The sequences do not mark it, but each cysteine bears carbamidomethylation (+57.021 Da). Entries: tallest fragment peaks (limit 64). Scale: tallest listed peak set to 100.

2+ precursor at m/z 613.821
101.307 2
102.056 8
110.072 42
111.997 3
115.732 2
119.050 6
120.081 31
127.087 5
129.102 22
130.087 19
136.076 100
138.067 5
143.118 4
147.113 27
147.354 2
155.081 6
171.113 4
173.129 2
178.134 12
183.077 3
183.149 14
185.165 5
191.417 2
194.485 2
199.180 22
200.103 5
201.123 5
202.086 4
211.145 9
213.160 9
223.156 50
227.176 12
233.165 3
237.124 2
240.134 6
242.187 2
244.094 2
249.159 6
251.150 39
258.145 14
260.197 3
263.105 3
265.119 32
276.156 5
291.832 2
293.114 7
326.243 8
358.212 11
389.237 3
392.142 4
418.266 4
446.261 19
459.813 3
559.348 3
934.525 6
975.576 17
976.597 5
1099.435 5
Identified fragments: 102.056 Imm-E, 120.081 Imm-F, 129.102 y1-H2O+, 130.087 y1-NH3+, 136.076 Imm-Y, 143.118 int IG-CO, 147.113 y1+, 171.113 int IG, 199.180 int LI-CO, 227.176 int LI, 258.145 y2-H2O+, 263.105 int FD, 265.119 a2+, 276.156 y2+, 293.114 b2+, 389.237 y3+, 446.261 y4+, 559.348 y5+, 934.525 y8+
Top hit: YEFDLIGLEK
ID confidence: 99%
Alternatives: none
Modified residues: none
Chemical formula: C58H87N11O18
Calculated monoisotopic mass: 1225.6231 Da
Bond coverage: 6 of 9

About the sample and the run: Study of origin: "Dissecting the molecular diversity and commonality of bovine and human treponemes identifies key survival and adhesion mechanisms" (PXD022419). Recorded for this sample: organism: Treponema pedis; material: cell pellet. Proteolytic enzyme: trypsin. Instrument: Q Exactive.